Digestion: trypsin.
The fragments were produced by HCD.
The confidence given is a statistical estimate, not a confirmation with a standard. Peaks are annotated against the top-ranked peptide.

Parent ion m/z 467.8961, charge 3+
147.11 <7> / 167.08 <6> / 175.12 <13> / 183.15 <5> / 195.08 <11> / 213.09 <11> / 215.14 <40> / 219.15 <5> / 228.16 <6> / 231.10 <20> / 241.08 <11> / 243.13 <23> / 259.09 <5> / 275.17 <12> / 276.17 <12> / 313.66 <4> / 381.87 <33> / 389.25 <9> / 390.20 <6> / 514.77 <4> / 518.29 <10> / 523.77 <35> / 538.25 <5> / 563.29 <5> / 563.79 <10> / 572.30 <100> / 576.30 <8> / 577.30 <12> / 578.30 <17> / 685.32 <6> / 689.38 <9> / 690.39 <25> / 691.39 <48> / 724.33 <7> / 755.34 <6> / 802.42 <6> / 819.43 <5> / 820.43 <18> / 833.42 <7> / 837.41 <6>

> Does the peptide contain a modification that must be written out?
Nope.

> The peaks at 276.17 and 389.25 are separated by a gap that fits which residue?
Observed 113.08, residue mass 113.08, matched to leucine or isoleucine (L/I).

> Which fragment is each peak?
ion	m/z
y1+	175.12
y2+	276.17
y3+	389.25
y4+	518.29
y6+	833.42
y8++	523.77
y9++	572.30
y9+++	381.87
b2+	259.09
b6+	755.34
y8-H2O++	514.77
y9-H2O++	563.29
y9-NH3++	563.79
b2-H2O+	241.08
a2+	231.10
int LT	215.14
int EL	243.13

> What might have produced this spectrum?
1) EEPGRWEELTR [99%]